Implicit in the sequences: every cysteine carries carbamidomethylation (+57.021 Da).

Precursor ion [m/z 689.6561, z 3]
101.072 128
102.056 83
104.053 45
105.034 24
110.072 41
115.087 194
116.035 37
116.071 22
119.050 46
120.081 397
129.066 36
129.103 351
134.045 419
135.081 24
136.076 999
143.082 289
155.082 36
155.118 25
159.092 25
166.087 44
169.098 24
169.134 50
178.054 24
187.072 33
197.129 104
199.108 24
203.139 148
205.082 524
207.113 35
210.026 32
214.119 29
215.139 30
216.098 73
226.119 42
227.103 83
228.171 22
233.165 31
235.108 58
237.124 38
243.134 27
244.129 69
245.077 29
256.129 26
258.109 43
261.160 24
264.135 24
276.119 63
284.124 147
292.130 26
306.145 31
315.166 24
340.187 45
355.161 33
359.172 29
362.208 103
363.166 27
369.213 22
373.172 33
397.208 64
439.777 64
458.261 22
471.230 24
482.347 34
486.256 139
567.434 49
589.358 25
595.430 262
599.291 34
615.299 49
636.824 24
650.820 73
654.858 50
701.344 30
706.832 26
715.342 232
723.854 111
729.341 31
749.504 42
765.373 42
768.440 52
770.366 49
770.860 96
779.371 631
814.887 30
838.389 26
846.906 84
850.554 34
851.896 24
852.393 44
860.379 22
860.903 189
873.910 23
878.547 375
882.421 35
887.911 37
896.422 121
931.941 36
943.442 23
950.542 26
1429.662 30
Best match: KDEIENMVRNAEQYAAAD
ID confidence: 99%
Mods: none | Monoisotopic mass: 2065.9375 Da | Precursor mass error: +4.3 ppm | Explained intensity: 60% | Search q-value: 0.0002 | Neutral mass: 2065.946 Da | Residues whose order the peaks leave open: K1-D2, V8-A11
Annotation:
mz,ion
136.076,Imm-Y
779.371,b13 2+
205.082,y2
134.045,y1
143.082,int AA
715.342,b12 2+
115.087,int AA-CO
860.903,b14 2+
486.256,b4
101.072,Imm-Q
896.422,b15 2+
770.860,b13-NH3 2+
227.103,b2-NH3
102.056,Imm-E
650.820,b11 2+
244.129,b2
276.119,y3
235.108,int YA
770.366,b13-H2O 2+
615.299,b5
104.053,Imm-M
852.393,b14-NH3 2+
258.109,y3-H2O
226.119,b2-H2O
116.035,y1-H2O
887.911,b15-NH3 2+
931.941,b16 2+
207.113,int YA-CO
187.072,y2-H2O
373.172,b3
355.161,b3-H2O
306.145,int YAA
729.341,b6
215.139,int EI-CO
701.344,a6
245.077,int DE
214.119,int AAA
243.134,int EI
363.166,int QYA
706.832,b12-NH3 2+
292.130,int QY
264.135,int QY-CO
851.896,b14-H2O 2+
471.230,int RNAE
458.261,a4
860.379,b7

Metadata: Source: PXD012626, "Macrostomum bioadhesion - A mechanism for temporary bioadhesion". This sample is of Macrostomum lignano origin. Sample conditions: strain: DV1; material: tail tissue; extract: deglycosylated. Proteolysis was carried out with Lys-N. Data were collected with HCD fragmentation on Q Exactive.